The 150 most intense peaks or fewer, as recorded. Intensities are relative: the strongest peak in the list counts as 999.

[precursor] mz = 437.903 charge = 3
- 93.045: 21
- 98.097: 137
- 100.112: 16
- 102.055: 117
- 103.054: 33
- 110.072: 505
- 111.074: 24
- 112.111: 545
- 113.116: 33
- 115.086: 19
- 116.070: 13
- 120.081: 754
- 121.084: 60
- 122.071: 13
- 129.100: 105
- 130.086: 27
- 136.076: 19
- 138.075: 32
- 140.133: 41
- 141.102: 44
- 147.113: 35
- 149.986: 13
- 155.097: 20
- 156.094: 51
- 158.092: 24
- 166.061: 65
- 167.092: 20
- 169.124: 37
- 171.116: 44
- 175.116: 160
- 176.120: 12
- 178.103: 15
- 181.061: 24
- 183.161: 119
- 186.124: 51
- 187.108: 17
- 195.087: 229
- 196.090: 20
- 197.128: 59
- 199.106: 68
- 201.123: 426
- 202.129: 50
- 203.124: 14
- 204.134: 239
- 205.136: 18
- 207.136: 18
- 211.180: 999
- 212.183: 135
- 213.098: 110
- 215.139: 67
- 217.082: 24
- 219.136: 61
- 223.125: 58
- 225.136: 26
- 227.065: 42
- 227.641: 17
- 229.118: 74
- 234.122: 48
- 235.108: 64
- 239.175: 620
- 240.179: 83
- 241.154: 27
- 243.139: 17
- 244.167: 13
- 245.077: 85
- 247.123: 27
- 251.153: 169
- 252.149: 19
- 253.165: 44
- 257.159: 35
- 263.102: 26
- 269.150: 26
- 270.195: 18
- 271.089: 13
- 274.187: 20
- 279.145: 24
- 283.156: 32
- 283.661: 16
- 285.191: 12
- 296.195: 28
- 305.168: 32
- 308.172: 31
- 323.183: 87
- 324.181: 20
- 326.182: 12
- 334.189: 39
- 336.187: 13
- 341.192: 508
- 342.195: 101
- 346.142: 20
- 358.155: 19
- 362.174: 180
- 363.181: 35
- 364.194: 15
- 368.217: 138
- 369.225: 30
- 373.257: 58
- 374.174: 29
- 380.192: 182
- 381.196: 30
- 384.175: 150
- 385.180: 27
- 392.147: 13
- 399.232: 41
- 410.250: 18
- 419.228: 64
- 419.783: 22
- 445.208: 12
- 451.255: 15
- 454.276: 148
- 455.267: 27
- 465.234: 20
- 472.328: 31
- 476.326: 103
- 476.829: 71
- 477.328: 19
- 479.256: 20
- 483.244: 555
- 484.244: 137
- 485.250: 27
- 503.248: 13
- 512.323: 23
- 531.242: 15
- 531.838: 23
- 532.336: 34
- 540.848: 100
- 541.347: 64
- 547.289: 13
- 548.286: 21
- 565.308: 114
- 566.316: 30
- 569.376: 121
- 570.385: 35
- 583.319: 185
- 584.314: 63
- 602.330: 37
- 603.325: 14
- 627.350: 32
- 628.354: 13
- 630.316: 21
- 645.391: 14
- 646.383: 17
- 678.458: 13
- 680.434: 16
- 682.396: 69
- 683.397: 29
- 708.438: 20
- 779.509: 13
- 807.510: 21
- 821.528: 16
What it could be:
- (+26.02)-VLEDFVEIHGK (prob. 90%)
Modifications: an acetaldehyde adduct on the N-terminus; Explained intensity: 62%; Residues the ladder does not order: V1-L2
Assignments: a1 = 98.097, E immonium = 102.055, H immonium = 110.072, H immonium M+1 = 111.074, F immonium = 120.081, F immonium M+1 = 121.084, y1-NH3 = 130.086, y1 = 147.113, int HG-CO = 167.092, y2-H2O = 186.124, y2-NH3 = 187.108, int HG = 195.087, int HG M+1 = 196.090, int VE-CO = 201.123, int VE-CO M+1 = 202.129, y2 = 204.134, y2 M+1 = 205.136, a2 = 211.180, a2 M+1 = 212.183, int ED-CO = 217.082, int ED-H2O = 227.065, y4++ = 227.641, int VE = 229.118, int DF-CO = 235.108, b2 = 239.175, b2 M+1 = 240.179, int ED = 245.077, int DF = 263.102, y5-H2O++ = 283.156, y5-H2O++ M+1 = 283.661, int IHG = 308.172, y3-H2O = 323.183, y3 = 341.192, y3 M+1 = 342.195, b3 = 368.217, int EIH = 380.192, int EIH M+1 = 381.196, int EDF = 392.147, y4 = 454.276, b4-H2O = 465.234, b4 = 483.244, b4 M+1 = 484.244, b4 M+2 = 485.250, y5-H2O = 565.308, y5-H2O M+1 = 566.316, y5 = 583.319, b5 = 630.316

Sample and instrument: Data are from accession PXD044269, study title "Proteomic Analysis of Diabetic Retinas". The material is from Mus musculus. Proteolysis was carried out with trypsin. Instrument of acquisition: LTQ Orbitrap Velos.